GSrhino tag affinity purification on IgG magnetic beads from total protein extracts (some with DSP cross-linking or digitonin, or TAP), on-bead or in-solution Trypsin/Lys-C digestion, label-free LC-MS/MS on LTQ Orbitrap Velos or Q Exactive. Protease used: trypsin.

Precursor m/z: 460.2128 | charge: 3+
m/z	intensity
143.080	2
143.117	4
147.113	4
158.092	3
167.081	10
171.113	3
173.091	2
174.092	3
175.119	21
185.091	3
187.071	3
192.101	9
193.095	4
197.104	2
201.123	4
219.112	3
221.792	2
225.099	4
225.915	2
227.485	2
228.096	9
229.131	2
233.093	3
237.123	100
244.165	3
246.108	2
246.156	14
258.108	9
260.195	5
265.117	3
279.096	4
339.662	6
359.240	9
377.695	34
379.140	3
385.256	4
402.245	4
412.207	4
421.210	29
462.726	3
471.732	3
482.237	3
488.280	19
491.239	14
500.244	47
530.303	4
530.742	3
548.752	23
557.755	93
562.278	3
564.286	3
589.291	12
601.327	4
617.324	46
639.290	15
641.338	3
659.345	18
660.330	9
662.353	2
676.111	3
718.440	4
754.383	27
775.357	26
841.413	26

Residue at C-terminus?
Arginine [R].

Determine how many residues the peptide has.
Number of residues: 12.

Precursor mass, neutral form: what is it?
The calculation (m/z − 1.00728) × 3 returns 1377.617 Da.

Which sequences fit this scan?
TYDGTSHEELAR (99%)

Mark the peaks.
175.119 (y1) | 246.156 (y2) | 359.240 (y3) | 488.280 (y4) | 617.324 (y5) | 754.383 (y6) | 377.695 (y6^2+) | 841.413 (y7) | 421.210 (y7^2+) | 471.732 (y8^2+) | 500.244 (y9^2+) | 557.755 (y10^2+) | 639.290 (y11^2+) | 265.117 (b2) | 158.092 (y1-NH3) | 229.131 (y2-NH3) | 412.207 (y7-H2O^2+) | 462.726 (y8-H2O^2+) | 491.239 (y9-H2O^2+) | 548.752 (y10-H2O^2+) | 237.123 (a2) | 197.104 (int(SH-CO)) | 225.099 (int(SH)) | 228.096 (int(GTS-H2O)) | 246.108 (int(GTS)) | 279.096 (int(YD))

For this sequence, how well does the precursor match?
Taking 460.2126 as the calculated m/z, the error equals +0.4 ppm.

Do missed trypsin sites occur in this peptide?
No.

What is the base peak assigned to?
The signal at m/z 237.123 is annotated a2: the first 2 residues (TY), charge 1+, minus CO.

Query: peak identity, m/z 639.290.
What appears at m/z 639.290 is y11^2+, namely the last 11 residues (YDGTSHEELAR), charge 2+.